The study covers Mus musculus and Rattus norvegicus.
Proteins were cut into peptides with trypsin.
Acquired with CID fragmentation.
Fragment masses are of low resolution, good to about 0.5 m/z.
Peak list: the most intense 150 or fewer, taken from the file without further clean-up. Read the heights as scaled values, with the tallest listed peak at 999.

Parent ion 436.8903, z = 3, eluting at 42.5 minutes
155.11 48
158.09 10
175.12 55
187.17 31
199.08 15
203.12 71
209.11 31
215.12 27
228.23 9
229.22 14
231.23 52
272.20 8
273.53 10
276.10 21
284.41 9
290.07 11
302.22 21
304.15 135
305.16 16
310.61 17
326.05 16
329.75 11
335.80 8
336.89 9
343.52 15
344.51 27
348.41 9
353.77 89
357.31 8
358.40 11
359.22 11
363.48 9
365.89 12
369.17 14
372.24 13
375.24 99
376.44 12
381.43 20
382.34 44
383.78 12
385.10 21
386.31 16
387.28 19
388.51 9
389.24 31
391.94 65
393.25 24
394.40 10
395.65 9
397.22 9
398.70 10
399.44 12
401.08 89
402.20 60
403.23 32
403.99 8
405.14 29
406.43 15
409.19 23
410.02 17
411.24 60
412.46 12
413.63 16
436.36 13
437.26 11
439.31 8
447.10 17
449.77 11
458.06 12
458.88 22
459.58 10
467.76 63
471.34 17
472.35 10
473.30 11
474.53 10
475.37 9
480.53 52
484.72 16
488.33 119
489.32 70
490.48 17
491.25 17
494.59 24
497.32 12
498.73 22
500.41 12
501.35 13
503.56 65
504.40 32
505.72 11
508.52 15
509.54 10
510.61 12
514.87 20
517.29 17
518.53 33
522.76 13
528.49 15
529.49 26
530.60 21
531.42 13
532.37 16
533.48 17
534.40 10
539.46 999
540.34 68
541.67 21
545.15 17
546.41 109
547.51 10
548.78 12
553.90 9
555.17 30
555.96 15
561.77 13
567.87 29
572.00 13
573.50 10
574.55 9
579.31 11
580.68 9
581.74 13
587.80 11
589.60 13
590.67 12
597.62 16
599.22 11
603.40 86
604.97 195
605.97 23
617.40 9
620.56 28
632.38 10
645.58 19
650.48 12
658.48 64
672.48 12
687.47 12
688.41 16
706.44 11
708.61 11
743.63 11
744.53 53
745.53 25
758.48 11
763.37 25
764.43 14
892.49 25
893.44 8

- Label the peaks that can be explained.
  175.12,y1
276.10,b2
302.22,b5 2+
304.15,y2
353.77,y5 2+
375.24,b3
376.44,b3 isotope
382.34,b6 2+
411.24,y6 2+
467.76,y7 2+
488.33,b4
546.41,y4
547.51,y4 isotope
567.87,b9 2+
603.40,b5
763.37,b6
764.43,b6 isotope
892.49,b7
893.44,b7 isotope

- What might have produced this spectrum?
  KFVIDC[Carbamidomethyl]EIER, 99%